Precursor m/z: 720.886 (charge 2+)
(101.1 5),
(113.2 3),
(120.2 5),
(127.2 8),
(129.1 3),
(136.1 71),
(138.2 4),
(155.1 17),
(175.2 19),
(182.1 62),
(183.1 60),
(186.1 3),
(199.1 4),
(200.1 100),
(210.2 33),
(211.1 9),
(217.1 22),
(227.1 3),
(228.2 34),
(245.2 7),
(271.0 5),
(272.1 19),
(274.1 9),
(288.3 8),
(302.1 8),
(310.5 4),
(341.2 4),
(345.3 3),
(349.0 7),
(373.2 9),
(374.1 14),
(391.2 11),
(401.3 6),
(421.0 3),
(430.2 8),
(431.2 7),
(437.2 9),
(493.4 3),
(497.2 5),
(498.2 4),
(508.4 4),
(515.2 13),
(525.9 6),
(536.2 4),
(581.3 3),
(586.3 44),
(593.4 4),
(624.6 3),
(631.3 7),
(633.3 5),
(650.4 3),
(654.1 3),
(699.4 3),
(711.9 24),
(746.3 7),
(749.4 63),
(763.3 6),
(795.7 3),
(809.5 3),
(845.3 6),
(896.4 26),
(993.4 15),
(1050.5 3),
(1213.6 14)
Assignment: QVYGPFYANILR
Match confidence: almost certain
Calculated mass: 1439.7561 Da | Share of listed intensity explained: 60% | Bond coverage: 10 of 11 | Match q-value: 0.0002
Annotation:
(101.1 5) <a1>,
(113.2 3) <?>,
(120.2 5) <F immonium>,
(127.2 8) <?>,
(129.1 3) <?>,
(136.1 71) <Y immonium>,
(138.2 4) <?>,
(155.1 17) <?>,
(175.2 19) <y1>,
(182.1 62) <?>,
(183.1 60) <?>,
(186.1 3) <?>,
(199.1 4) <?>,
(200.1 100) <a2>,
(210.2 33) <b2-H2O>,
(211.1 9) <?>,
(217.1 22) <?>,
(227.1 3) <?>,
(228.2 34) <b2>,
(245.2 7) <?>,
(271.0 5) <?>,
(272.1 19) <?>,
(274.1 9) <?>,
(288.3 8) <y2>,
(302.1 8) <?>,
(310.5 4) <?>,
(341.2 4) <?>,
(345.3 3) <?>,
(349.0 7) <?>,
(373.2 9) <b3-H2O>,
(374.1 14) <b3-NH3>,
(391.2 11) <b3>,
(401.3 6) <y3>,
(421.0 3) <?>,
(430.2 8) <b4-H2O>,
(431.2 7) <?>,
(437.2 9) <?>,
(493.4 3) <?>,
(497.2 5) <?>,
(498.2 4) <?>,
(508.4 4) <?>,
(515.2 13) <y4>,
(525.9 6) <y9++>,
(536.2 4) <?>,
(581.3 3) <?>,
(586.3 44) <y5>,
(593.4 4) <?>,
(624.6 3) <?>,
(631.3 7) <?>,
(633.3 5) <?>,
(650.4 3) <?>,
(654.1 3) <?>,
(699.4 3) <?>,
(711.9 24) <precursor-H2O++>,
(746.3 7) <?>,
(749.4 63) <y6>,
(763.3 6) <?>,
(795.7 3) <?>,
(809.5 3) <?>,
(845.3 6) <?>,
(896.4 26) <y7>,
(993.4 15) <y8>,
(1050.5 3) <y9>,
(1213.6 14) <y10>

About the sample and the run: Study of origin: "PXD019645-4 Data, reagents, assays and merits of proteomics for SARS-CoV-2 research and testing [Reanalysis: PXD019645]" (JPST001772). The digestion used trypsin. Data acquired on Orbitrap Fusion Lumos. Fragment tolerance: 0.5 m/z.